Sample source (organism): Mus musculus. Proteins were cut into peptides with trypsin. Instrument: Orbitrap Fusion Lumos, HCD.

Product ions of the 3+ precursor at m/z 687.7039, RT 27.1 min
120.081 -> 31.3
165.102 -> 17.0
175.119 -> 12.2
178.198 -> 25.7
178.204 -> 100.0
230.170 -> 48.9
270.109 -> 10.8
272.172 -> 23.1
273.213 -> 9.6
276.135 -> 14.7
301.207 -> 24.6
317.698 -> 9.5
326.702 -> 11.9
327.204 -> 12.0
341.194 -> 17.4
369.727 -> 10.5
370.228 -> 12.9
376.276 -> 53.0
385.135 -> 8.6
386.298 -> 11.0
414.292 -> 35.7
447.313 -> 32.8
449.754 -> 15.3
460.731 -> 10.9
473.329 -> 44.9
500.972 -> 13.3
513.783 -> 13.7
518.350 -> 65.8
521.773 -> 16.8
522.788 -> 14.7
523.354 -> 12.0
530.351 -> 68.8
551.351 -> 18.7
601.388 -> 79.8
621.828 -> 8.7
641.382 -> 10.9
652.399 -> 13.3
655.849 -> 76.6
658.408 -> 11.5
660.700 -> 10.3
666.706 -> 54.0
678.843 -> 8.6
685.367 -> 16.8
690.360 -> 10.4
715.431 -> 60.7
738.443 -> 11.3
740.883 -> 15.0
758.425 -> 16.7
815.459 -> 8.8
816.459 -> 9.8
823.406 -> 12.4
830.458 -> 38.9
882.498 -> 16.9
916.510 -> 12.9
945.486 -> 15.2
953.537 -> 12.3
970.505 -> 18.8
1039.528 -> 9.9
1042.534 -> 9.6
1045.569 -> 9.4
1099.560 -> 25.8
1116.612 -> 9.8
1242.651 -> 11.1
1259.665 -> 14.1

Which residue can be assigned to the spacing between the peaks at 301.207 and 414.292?
Subtraction gives 113.085, which matches the residue mass of leucine or isoleucine (L/I) (113.084).

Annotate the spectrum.
m/z 376.276: y1
m/z 447.313: y2
m/z 518.350: y3
m/z 301.207: b1
m/z 414.292: b2
m/z 551.351: b3
m/z 652.399: b4
m/z 326.702: b4 2+
m/z 815.459: b5
m/z 916.510: b6
m/z 522.788: b7 2+
m/z 1259.665: b10
m/z 601.388: y4-CH4SO
m/z 738.443: y5-CH4SO
m/z 882.498: y7-CH4SO
m/z 953.537: y8-CH4SO
m/z 317.698: b4-H2O 2+
m/z 449.754: b6-H2O 2+
m/z 513.783: b7-H2O 2+
m/z 273.213: a1
m/z 386.298: a2
m/z 523.354: a3
m/z 230.170: cleaved tag

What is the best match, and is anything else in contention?
1. [+229.1629]-AIHTYTQAGSHM[+15.9949]AAK[+229.1629], probability 0.98

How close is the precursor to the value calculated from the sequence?
The theoretical m/z is 687.7032, which gives an error of +1.0 ppm.